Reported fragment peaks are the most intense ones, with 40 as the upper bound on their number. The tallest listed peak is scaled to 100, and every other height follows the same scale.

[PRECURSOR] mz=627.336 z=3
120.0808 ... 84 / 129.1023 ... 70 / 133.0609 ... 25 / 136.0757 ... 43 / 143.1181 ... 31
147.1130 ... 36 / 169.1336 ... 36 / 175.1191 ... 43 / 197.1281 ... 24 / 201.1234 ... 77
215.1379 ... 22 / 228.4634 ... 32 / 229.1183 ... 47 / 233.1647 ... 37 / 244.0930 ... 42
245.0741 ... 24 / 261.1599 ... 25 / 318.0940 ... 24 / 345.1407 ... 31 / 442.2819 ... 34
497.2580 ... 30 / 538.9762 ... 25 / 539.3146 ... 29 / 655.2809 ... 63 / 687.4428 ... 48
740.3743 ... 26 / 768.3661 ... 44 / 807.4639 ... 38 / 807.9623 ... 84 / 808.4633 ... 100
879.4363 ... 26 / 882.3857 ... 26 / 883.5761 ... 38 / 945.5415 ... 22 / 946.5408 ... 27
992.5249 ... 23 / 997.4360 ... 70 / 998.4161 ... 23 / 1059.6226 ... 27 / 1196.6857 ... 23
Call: DRYYGINDPVADKLLK, 0.90
PTMs: none; Share of listed intensity explained: 30%; Backbone bonds with an ion: 5 of 15; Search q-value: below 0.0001; Protein: Pre-mRNA-splicing factor RBM22 (RBM22, Q9NW64); Protein positions: 200-215; Neutral mass: 1878.986 Da
Marked peaks:
120.0808 ... 84 unassigned / 129.1023 ... 70 y1-H2O / 133.0609 ... 25 unassigned / 136.0757 ... 43 imm. Y / 143.1181 ... 31 unassigned
147.1130 ... 36 y1 / 169.1336 ... 36 unassigned / 175.1191 ... 43 unassigned / 197.1281 ... 24 unassigned / 201.1234 ... 77 unassigned
215.1379 ... 22 unassigned / 228.4634 ... 32 unassigned / 229.1183 ... 47 unassigned / 233.1647 ... 37 unassigned / 244.0930 ... 42 unassigned
245.0741 ... 24 unassigned / 261.1599 ... 25 unassigned / 318.0940 ... 24 unassigned / 345.1407 ... 31 unassigned / 442.2819 ... 34 y8²⁺
497.2580 ... 30 unassigned / 538.9762 ... 25 unassigned / 539.3146 ... 29 unassigned / 655.2809 ... 63 b5 / 687.4428 ... 48 y6
740.3743 ... 26 a6 / 768.3661 ... 44 b6 / 807.4639 ... 38 unassigned / 807.9623 ... 84 unassigned / 808.4633 ... 100 unassigned
879.4363 ... 26 unassigned / 882.3857 ... 26 unassigned / 883.5761 ... 38 y8 / 945.5415 ... 22 unassigned / 946.5408 ... 27 unassigned
992.5249 ... 23 unassigned / 997.4360 ... 70 b8 / 998.4161 ... 23 unassigned / 1059.6226 ... 27 unassigned / 1196.6857 ... 23 unassigned

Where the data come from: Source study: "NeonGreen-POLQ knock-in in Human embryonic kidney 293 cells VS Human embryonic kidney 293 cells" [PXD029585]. The specimen is from Homo sapiens. Sample conditions: strain: HEK-293T; material: nuclear extract; extract: mNeonGreen-Trap immunoprecipitation. Protease for the digest: trypsin. Fragmentation: HCD; instrument: Orbitrap Exploris 480.